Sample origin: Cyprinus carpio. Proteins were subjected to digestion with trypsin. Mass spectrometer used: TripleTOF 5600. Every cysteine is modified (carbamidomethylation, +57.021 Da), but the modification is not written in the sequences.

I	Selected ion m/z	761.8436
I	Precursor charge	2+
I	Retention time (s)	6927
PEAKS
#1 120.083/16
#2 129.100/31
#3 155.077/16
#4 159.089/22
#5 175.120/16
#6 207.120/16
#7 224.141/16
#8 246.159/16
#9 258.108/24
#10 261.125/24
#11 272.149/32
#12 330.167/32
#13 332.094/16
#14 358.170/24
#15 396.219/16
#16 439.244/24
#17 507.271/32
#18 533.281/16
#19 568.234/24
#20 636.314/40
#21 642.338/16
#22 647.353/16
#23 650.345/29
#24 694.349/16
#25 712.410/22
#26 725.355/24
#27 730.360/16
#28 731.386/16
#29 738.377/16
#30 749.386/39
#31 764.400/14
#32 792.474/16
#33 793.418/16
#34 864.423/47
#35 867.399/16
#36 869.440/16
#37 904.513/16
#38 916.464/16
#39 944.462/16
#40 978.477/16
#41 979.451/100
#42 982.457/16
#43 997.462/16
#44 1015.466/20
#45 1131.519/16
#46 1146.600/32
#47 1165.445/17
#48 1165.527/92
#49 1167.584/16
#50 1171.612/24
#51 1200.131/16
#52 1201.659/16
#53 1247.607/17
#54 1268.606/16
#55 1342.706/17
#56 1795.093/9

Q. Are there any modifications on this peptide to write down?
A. Yes, namely acetylation on the N-terminus.

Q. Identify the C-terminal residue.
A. Arginine, written R.

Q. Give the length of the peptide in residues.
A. It contains 12 residues.

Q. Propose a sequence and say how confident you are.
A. (ac)-SDLWDDLENFAR 99%

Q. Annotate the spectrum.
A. 120.083 is imm(F), 175.120 is y1, 246.159 is y2, 330.167 is a3, 507.271 is y4, 636.314 is y5, 731.386 is y6-H2O, 749.386 is y6, 864.423 is y7, 979.451 is y8, 1165.527 is y9

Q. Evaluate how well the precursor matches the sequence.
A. Using the theoretical m/z of 761.8441, one obtains an error of -0.6 ppm.

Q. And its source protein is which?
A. Annexin A3-like (LOC122137462, A0A9Q9WBI6), residues 2 to 13.